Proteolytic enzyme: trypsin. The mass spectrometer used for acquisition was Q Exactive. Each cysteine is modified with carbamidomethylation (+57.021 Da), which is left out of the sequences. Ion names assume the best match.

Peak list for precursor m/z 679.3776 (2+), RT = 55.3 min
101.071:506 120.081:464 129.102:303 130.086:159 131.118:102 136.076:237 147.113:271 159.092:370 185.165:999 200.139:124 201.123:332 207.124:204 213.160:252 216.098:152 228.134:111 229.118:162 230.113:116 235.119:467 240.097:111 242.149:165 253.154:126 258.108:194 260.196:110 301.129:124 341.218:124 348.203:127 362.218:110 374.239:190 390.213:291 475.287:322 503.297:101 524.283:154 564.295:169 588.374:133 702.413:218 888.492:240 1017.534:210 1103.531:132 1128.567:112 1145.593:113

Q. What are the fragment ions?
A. y(1) at 147.113; y(2) at 260.196; y(3) at 374.239; y(4) at 475.287; y(5) at 588.374; y(6) at 702.413; y(7) at 888.492; y(8) at 1017.534; y(9) at 1145.593; b(2) at 213.160; b(3) at 341.218; y(1)-H2O at 129.102; y(1)-NH3 at 130.086; y(9)-NH3 at 1128.567; y(9)-H2O²⁺ at 564.295; a(2) at 185.165; int(NL-CO) at 200.139; int(TN) at 216.098; int(NL) at 228.134; int(QE-CO) at 230.113; int(QE-H2O) at 240.097; int(IQ) at 242.149; int(QE) at 258.108; int(WN) at 301.129; Imm-Q at 101.071; Imm-W at 159.092

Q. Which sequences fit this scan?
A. VIQEWNLTNIK
How sure: firm, 99%